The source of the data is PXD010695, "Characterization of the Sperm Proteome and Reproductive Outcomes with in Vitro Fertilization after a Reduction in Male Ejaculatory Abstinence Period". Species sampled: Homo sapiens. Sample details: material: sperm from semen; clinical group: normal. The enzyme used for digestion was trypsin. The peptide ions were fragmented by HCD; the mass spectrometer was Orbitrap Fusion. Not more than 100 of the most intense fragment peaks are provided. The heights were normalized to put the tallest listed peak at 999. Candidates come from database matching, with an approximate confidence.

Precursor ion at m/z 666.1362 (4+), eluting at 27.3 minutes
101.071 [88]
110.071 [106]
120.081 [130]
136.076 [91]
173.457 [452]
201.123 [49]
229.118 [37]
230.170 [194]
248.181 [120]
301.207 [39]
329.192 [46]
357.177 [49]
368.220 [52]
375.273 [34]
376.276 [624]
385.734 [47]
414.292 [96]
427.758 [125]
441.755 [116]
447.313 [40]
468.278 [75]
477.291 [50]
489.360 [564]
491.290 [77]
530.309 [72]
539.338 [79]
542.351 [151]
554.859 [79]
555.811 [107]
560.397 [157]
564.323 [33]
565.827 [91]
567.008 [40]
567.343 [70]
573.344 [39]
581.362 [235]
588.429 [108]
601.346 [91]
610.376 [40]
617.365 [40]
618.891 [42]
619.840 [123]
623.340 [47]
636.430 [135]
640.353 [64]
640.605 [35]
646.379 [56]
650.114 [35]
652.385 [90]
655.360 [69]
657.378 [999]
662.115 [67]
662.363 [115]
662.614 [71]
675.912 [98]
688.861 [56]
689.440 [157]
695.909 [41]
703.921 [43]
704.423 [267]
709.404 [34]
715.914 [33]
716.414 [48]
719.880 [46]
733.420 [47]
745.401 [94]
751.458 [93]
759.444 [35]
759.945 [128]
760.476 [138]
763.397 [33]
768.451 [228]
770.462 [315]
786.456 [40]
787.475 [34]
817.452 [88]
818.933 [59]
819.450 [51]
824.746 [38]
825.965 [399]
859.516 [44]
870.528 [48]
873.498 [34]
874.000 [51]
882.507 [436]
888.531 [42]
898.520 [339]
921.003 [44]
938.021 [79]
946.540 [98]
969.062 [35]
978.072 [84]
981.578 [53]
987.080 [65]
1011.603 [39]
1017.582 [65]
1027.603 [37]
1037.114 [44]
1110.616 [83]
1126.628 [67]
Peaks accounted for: 101.07: imm Q, 120.08: imm F, 201.12: int. DL-CO, 229.12: int. DL, 230.17: tag ion, 301.21: b1, 357.18: int. LQD, 376.28: y1, 414.29: b2, 489.36: y2, 542.35: b3, 554.86: y5++, 610.38: y6-NH3++, 618.89: y6++, 636.43: y3, 640.35: b4-NH3, 657.38: b4, 675.91: y7++, 695.91: y8-NH3++, 704.42: y8++, 751.46: y4, 759.44: y9-H2O++, 759.95: y9-NH3++, 768.45: y9++, 770.46: b5, 817.45: y10-NH3++, 825.97: y10++, 870.53: a6, 873.50: y11-H2O++, 874.00: y11-NH3++, 882.51: y11++, 898.52: b6, 938.02: y12-NH3++, 946.54: y12++, 1011.60: b7, 1126.63: b8
Sequence: (tmt)-ALQDLQLDQGNQK(tmt)DFIK(tmt)
P(correct): 0.99
Matched intensity: 56%
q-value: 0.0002
From protein: Leucine zipper transcription factor-like protein 1 (LZTFL1, Q9NQ48)
Protein positions: 188-204
Protein's organism: Homo sapiens
Stretches of unproven order: none